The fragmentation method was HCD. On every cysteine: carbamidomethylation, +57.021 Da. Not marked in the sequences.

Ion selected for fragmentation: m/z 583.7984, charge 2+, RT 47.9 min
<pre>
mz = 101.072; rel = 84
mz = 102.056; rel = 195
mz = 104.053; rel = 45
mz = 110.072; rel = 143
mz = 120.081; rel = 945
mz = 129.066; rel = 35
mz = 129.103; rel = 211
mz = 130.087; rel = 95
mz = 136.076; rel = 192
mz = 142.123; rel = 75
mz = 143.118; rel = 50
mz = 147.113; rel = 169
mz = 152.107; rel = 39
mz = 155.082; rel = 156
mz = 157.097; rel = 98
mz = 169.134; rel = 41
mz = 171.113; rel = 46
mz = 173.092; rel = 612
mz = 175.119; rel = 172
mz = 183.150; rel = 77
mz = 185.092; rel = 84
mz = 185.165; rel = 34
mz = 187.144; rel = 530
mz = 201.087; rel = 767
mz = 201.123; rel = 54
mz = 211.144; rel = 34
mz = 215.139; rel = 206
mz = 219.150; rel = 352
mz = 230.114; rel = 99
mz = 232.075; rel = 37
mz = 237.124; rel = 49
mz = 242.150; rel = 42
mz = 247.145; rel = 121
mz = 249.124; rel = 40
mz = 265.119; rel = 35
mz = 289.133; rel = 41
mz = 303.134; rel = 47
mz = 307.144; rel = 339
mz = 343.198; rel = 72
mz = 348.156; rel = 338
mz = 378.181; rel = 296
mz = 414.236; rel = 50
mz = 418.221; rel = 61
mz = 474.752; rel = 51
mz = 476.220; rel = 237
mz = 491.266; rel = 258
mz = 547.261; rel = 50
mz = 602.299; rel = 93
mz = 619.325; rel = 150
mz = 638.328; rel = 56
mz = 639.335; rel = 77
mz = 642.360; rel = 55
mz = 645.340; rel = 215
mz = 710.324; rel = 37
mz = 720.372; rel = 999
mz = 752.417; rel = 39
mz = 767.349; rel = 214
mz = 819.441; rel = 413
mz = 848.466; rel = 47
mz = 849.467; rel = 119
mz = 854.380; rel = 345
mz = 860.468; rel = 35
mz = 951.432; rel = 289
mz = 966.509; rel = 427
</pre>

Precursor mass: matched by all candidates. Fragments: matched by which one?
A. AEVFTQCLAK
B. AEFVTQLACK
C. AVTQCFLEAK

Final answer: B, AEFVTQLACK. Number of matched b and y ions: 6 for A, 10 for B and 2 for C.

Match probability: 99%
Fragment matches: imm. Q (101.072), imm. E (102.056), imm. F (120.081), y1-H2O (129.103), y1-NH3 (130.087), y1 (147.113), a2 (173.092), b2 (201.087), int VT (201.123), int FV-CO (219.150), int TQ (230.114), int AC (232.075), int QL (242.150), int FV (247.145), y2-H2O (289.133), y2 (307.144), int TQL (343.198), b3 (348.156), y3 (378.181), int TQLA (414.236), y8-H2O++ (474.752), y4 (491.266), y5-NH3 (602.299), y5 (619.325), y6 (720.372), y7 (819.441), y8 (966.509)